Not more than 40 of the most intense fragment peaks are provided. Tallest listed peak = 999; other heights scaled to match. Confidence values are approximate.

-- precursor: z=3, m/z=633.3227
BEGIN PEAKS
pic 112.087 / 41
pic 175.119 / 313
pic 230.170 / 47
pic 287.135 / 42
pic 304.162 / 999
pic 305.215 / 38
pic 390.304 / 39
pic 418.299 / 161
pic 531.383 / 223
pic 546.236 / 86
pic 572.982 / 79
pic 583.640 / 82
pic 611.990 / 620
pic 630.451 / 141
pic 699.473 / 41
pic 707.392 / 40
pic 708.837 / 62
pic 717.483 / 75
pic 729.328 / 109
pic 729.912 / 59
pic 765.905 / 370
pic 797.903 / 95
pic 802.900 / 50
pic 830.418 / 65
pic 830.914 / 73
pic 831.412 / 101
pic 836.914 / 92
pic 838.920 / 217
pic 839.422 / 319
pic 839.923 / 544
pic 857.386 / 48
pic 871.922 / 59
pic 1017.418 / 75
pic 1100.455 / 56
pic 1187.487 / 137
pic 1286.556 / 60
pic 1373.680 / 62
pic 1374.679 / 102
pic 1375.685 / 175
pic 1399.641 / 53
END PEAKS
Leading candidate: [TMTpro]-LLVSM[Oxidation]C[Carbamidomethyl]QGNRDER, very high, 99%
Modifications: a TMTpro tag on the N-terminus, oxidation on M5 and carbamidomethylation on C6
Theoretical neutral mass: 1896.9471 Da
Precursor error: -0.4 ppm
Share of listed intensity explained: 51%
Bond coverage: 6 of 12
From protein: Annexin A7 (Anxa7, Q07076)
Observed mass: 1896.946 Da
Marked peaks: y1 at 175.119, y2 at 304.162, b1 at 418.299, b2 at 531.383, b3 at 630.451, b4 at 717.483, b11++ at 797.903, y2-NH3 at 287.135, y6-NH3 at 729.328, y7-NH3 at 857.386, y8-NH3 at 1017.418, b4-H2O at 699.473, a1 at 390.304, precursor-CH4SO+++ at 611.990, immonium R-NH3 at 112.087, tag ion at 305.215

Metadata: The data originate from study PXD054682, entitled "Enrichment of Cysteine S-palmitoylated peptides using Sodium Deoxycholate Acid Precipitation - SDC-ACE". Species in the dataset: Acyrthosiphon pisum and Mus musculus. The sample: material: tissue membrane protein fraction (pooled TMT mix of six tissues); tmt channels: kidney, heart, brain, liver, brown adipose tissue, white adipose tissue (2 replicates each), tissue mixture; extract: SDC-ACE enriched de-palmitoylated peptides; method: TMTpro labelling, high pH RP fractionation, Orbitrap Exploris 480, HCD; fraction: high pH fraction 05. Peptides were generated by digestion with trypsin. Precursor fragmentation: HCD.